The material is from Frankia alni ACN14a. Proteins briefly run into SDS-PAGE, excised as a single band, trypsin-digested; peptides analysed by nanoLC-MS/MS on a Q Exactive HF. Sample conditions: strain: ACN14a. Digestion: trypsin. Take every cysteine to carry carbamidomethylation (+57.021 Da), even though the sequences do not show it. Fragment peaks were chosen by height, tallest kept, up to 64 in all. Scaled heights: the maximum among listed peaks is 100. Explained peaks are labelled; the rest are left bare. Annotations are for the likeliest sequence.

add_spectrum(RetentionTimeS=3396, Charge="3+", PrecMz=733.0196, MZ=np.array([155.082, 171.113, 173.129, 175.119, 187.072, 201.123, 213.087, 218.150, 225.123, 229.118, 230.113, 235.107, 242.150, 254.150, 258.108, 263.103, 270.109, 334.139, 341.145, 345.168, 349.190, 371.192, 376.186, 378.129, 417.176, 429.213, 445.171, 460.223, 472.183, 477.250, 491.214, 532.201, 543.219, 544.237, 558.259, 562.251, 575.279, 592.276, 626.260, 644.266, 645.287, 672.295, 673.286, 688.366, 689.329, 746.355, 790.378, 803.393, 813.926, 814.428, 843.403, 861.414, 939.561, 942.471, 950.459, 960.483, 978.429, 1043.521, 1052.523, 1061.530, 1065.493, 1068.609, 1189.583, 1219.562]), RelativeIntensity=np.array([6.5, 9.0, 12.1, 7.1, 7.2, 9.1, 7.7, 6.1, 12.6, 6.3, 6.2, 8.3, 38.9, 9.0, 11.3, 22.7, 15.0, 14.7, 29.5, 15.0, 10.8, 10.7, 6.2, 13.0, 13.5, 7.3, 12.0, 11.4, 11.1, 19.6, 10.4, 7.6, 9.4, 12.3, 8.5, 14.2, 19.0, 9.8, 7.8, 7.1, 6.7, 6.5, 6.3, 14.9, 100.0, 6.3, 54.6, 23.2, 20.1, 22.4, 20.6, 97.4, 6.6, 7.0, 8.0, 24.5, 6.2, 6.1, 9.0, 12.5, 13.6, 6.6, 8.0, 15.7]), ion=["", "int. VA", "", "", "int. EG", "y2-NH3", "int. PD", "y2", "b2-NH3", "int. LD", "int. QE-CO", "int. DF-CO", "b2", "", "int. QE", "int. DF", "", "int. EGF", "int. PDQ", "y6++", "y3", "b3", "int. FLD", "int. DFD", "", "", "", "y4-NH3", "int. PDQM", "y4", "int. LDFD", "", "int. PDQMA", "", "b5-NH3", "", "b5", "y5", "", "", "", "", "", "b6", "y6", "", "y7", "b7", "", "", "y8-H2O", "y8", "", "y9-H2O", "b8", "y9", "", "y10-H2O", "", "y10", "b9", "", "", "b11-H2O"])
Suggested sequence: IQEGFLDFDATVATPDQMAK
Estimated confidence: 99%
Mods: none; Molecular formula: C97H149N23O33S; Calculated mass: 2196.0409 Da; Error: -1.8 ppm; Bonds covered: 16 of 19; Organism: Frankia alni; Measured neutral mass: 2196.037 Da